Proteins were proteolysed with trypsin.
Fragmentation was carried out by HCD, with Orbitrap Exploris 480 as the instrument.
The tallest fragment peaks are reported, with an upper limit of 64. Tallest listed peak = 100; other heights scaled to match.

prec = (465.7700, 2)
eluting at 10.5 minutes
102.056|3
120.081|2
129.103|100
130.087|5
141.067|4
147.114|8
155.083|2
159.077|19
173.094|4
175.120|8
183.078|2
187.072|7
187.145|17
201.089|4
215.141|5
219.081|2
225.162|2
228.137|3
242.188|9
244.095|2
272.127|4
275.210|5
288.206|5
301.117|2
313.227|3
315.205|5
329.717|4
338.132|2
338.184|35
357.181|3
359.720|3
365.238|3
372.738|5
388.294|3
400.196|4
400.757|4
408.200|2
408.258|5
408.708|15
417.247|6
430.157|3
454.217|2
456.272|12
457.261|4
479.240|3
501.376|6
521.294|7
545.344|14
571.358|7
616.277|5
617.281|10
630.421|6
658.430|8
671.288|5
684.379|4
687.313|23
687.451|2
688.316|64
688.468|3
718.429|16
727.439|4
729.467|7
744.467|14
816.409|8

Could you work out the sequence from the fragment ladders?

Precursor: m/z 465.7700; charge: 2+; neutral mass: 929.525 Da.

From a start of water plus a proton (19.018), the y ions read from the C-terminal end:
y1 147.114: +128.096 = K
y2 275.210: +128.096 = K
y3 388.294: +113.084 = L/I
y4 501.376: +113.082 = L/I
y5 630.421: +129.045 = E
y6 744.467: +114.046 = N
Taking the last y ion from MH+ leaves 186.07 = a gap (could be W, or A + D, or E + G, in either order)

The b series is read from the N-terminus and starts from a proton (1.007):
b? 187.072: +186.065 = a gap (could be W, or A + D, or E + G, in either order)
b? 301.117: +114.045 = N
b? 430.157: +129.040 = E

These singly charged ions give only part of the sequence: (186.065 Da)NELLKK. L stands for leucine or isoleucine, which have the same mass.

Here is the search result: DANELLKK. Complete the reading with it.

186.065 = DA (calculated 186.064)
Whole peptide: calculated 929.518 Da, measured 929.525.

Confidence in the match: 99%
Peak annotations: [(147.114, "y_1"), (275.210, "y_2"), (388.294, "y_3"), (501.376, "y_4"), (630.421, "y_5"), (744.467, "y_6"), (372.738, "y_6 2+"), (408.258, "y_7 2+"), (187.072, "b_2"), (301.117, "b_3"), (430.157, "b_4"), (129.103, "y_1-H2O"), (130.087, "y_1-NH3"), (727.439, "y_6-NH3"), (159.077, "a_2"), (457.261, "p-NH3 2+"), (102.056, "E immonium")]